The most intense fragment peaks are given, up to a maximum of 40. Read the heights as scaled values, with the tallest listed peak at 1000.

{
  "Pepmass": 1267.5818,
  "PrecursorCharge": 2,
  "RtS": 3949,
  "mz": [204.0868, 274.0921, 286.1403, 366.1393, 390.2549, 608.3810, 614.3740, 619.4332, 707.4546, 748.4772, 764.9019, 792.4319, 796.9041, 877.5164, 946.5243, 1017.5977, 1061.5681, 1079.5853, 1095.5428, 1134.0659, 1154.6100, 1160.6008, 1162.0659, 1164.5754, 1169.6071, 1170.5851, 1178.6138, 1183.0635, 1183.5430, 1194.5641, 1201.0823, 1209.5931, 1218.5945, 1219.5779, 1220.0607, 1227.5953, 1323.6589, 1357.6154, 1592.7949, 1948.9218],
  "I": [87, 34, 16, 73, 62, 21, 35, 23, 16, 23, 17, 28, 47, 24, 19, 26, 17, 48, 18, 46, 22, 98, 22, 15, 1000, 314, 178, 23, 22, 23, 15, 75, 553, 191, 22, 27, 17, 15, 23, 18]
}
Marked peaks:
- y5, 608.3810
- y6, 707.4546
- y9, 1079.5853
- y11, 1323.6589
- b3, 390.2549
- b5, 619.4332
- b6, 748.4772
- b7, 877.5164
- y9-H2O, 1061.5681
- b11-H3PO4, 1357.6154
- prec-H3PO4²⁺, 1218.5945
Leading candidate: VQR[Label:13C(6)]PK[Label:2H(4)]EES[Phospho]S[Phospho]EDENEVSNILR[Label:13C(6)]
Estimated probability: 90%
Modified residues: a heavy SILAC label on R3, a SILAC label on K5, phosphorylation on S8, phosphorylation on S9 and a heavy SILAC label on R20
Elemental formula: C84[13C]12H158[2H]4N30O45P2
Calculated mass: 2533.1439 Da
Mass error: +2.0 ppm
Intensity explained: 24%
Taxon: Homo sapiens
Measured neutral mass: 2533.149 Da
Residues whose order the peaks leave open: V1-R3, P4-K5, E10-D11, E12-E14, S16-R20

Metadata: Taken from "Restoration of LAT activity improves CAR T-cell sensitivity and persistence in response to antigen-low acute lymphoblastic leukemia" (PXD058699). Sample from Homo sapiens. The sample: strain: Jurkat (CD22BBz CAR clone) co-incubated with NALM6; material: cells; time: 15 min co-incubation; extract: phosphopeptides (TiO2 and Fe-NTA enrichment); fraction: high pH fraction 5. Proteins were cut into peptides with trypsin. Acquisition: HCD on Q Exactive HF-X.